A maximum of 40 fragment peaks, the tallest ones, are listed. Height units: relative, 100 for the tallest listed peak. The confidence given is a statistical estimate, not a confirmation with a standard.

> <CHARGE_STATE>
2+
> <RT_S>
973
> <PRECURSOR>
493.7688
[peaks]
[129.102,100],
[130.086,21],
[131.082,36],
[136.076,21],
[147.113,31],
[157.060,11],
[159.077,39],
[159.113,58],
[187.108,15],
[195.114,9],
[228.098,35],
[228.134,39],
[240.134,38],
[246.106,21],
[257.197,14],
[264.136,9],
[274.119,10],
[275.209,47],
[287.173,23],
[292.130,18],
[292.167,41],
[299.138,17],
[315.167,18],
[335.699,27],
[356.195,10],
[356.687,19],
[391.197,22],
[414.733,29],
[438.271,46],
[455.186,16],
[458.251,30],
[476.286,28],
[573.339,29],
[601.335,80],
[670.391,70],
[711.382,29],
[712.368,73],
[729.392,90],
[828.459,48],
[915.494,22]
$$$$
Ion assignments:
  147.113 y1 +K
  275.209 y2 +K
  438.271 y3 +Y
  601.335 y4 +Y
  729.392 y5 +Q
  828.459 y6 +V
  414.733 y6²⁺
  915.494 y7 +S
  458.251 y7²⁺
  159.077 b2 +AS
  129.102 y1-H2O
  130.086 y1-NH3
  257.197 y2-H2O
  712.368 y5-NH3
  356.687 y5-NH3²⁺
  240.134 b3-H2O
  131.082 a2
  159.113 internal-SV-CO
  187.108 internal-SV
  228.134 internal-VQ
  264.136 internal-QY-CO
  292.130 internal-QY
  292.167 internal-YK
  315.167 internal-SVQ
  391.197 internal-VQY
  136.076 Y immonium
First choice: ASVQYYKK (very high)
Modified residues: none | Error: -0.2 ppm | Explained intensity: 75% | Backbone bonds with an ion: 7 of 7 | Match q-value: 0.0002 | Protein: Lactase-like protein (LCTL, Q6UWM7) | Organism: Homo sapiens | Neutral mass: 985.523 Da | Order not fixed by the main ion series: none

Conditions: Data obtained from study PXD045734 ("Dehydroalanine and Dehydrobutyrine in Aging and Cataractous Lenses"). Sample species: Homo sapiens. Recorded for this sample: material: lens fiber cells; extract: urea-insoluble fraction. Cleaved with trypsin. The measurements used Q Exactive as the mass spectrometer and HCD for fragmentation.